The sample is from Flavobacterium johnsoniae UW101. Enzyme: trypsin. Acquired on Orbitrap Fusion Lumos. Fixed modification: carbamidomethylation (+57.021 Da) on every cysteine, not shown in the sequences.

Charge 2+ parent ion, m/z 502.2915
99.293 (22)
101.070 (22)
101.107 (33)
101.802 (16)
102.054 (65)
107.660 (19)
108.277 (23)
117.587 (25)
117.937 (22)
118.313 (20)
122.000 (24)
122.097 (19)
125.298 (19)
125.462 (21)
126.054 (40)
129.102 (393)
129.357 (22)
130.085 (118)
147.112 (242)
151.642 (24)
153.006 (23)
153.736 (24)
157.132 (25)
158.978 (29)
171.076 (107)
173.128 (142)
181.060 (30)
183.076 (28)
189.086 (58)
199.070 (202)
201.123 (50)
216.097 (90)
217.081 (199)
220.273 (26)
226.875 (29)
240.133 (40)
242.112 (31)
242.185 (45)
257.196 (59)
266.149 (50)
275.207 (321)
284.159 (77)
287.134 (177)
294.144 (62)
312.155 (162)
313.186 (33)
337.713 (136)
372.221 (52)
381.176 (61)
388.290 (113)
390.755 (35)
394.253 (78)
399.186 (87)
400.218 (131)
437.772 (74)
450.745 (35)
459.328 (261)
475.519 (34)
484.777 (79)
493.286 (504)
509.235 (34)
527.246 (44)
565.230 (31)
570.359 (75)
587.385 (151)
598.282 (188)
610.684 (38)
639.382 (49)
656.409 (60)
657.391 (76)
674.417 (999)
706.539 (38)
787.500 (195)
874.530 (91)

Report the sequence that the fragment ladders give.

With a charge of 2+, the precursor at m/z 502.2915 amounts to 1002.568 Da as a neutral molecule.

Reading from the C-terminal end, the y series starts at water plus a proton (19.018):
y1 147.112: +128.094 = K
y2 275.207: +128.095 = K
y3 388.290: +113.083 = L/I
y4 459.328: +71.038 = A
y5 587.385: +128.057 = Q
y6 674.417: +87.032 = S
y7 787.500: +113.083 = L/I
y8 874.530: +87.030 = S
The gap from the last y ion to the whole peptide (MH+) is 129.05, which corresponds to E

The matching peptide is ESISQAIKK; 1002.571 Da is its calculated mass. Telling L from I takes more than these masses.

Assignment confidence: 99%
Annotated peaks: 674.417 is y6 | 493.286 is precursor-H2O++ | 129.102 is y1-H2O | 275.207 is y2 | 459.328 is y4 | 147.112 is y1 | 199.070 is b2-H2O | 217.081 is b2 | 787.500 is y7 | 598.282 is b6-H2O | 287.134 is SQA internal | 312.155 is b3-H2O | 587.385 is y5 | 173.128 is SI-CO internal | 337.713 is y6++ | 400.218 is ISQA internal | 130.085 is y1-NH3 | 388.290 is y3 | 874.530 is y8 | 216.097 is SQ internal | 399.186 is b4-H2O | 394.253 is y7++ | 657.391 is y6-NH3 | 570.359 is y5-NH3 | 437.772 is y8++ | 102.054 is a1 | 656.409 is y6-H2O | 257.196 is y2-H2O | 189.086 is a2 | 201.123 is SI internal | 242.185 is IK internal | 527.246 is b5-H2O | 313.186 is QAI internal | 101.107 is Imm-K | 101.070 is Imm-Q